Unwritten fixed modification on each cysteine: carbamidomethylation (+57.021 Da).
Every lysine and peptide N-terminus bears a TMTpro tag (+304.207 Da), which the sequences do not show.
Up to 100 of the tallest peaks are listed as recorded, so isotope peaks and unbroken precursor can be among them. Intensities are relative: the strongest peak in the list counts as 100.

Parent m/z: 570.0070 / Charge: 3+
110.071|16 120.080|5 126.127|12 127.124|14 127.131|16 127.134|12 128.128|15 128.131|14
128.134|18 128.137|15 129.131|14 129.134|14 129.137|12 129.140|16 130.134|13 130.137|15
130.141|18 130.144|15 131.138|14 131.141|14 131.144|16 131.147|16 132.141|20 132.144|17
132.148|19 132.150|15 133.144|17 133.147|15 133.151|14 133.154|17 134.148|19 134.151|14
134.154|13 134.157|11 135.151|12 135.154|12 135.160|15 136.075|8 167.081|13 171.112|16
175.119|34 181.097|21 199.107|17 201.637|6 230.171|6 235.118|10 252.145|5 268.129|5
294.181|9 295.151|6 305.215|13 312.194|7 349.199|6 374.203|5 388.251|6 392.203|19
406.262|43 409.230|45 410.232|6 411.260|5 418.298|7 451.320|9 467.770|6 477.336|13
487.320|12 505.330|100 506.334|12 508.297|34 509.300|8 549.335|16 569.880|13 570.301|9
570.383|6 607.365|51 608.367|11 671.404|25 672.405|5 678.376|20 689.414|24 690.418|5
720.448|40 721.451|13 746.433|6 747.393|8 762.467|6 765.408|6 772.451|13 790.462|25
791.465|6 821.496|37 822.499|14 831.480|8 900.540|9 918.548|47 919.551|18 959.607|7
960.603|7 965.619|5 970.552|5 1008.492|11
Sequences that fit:
  TVPSTPTLVVPHR, almost certain
PTMs: only the fixed ones
Elemental formula: C71[13C]7H131N19[15N]2O21
Calculated monoisotopic mass: 1707.0004 Da
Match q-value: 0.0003
Protein's organism: Homo sapiens
Measured neutral mass: 1706.999 Da
Fragment ions:
| m/z | ion |
|---|---|
| 175.119 | y1 |
| 409.230 | y3 |
| 508.297 | y4 |
| 607.365 | y5 |
| 720.448 | y6 |
| 821.496 | y7 |
| 918.548 | y8 |
| 406.262 | b1 |
| 505.330 | b2 |
| 689.414 | b4 |
| 790.462 | b5 |
| 295.151 | y2-NH3 |
| 392.203 | y3-NH3 |
| 900.540 | y8-H2O |
| 487.320 | b2-H2O |
| 671.404 | b4-H2O |
| 772.451 | b5-H2O |
| 970.552 | b7-H2O |
| 477.336 | a2 |
| 762.467 | a5 |
| 171.112 | int. TP-CO |
| 181.097 | int. TP-H2O |
| 199.107 | int. TP |
| 235.118 | int. PH |
| 411.260 | int. PTLV |
| 110.071 | imm. H |
| 305.215 | whole tag |
| 126.127 | reporter ion |
| 127.124 | reporter ion |
| 127.131 | reporter ion |
| 127.134 | reporter ion |
| 128.128 | reporter ion |
| 128.131 | reporter ion |
| 128.134 | reporter ion |
| 128.137 | reporter ion |
| 129.131 | reporter ion |
| 129.134 | reporter ion |
| 129.137 | reporter ion |
| 129.140 | reporter ion |
| 130.134 | reporter ion |
| 130.137 | reporter ion |
| 130.141 | reporter ion |
| 130.144 | reporter ion |
| 131.138 | reporter ion |
| 131.141 | reporter ion |
| 131.144 | reporter ion |
| 131.147 | reporter ion |
| 132.141 | reporter ion |
| 132.144 | reporter ion |
| 132.148 | reporter ion |
| 132.150 | reporter ion |
| 133.144 | reporter ion |
| 133.147 | reporter ion |
| 133.151 | reporter ion |
| 133.154 | reporter ion |
| 134.148 | reporter ion |
| 134.151 | reporter ion |
| 134.154 | reporter ion |
| 134.157 | reporter ion |
| 135.151 | reporter ion |
| 135.154 | reporter ion |
| 135.160 | reporter ion |
| 410.232 | y3 isotope |
| 506.334 | b2 isotope |
| 509.300 | y4 isotope |
| 608.367 | y5 isotope |
| 672.405 | b4-H2O isotope |
| 690.418 | b4 isotope |
| 721.451 | y6 isotope |
| 791.465 | b5 isotope |
| 822.499 | y7 isotope |
| 919.551 | y8 isotope |

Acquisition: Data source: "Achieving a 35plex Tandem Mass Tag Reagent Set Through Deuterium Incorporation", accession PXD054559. The sample was prepared from Homo sapiens. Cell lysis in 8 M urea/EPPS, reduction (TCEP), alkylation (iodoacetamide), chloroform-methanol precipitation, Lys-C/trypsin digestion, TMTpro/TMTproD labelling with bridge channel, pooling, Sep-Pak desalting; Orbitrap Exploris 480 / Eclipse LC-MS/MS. Sample conditions: material: cells. The digest was prepared with trypsin. Peptides were fragmented with HCD.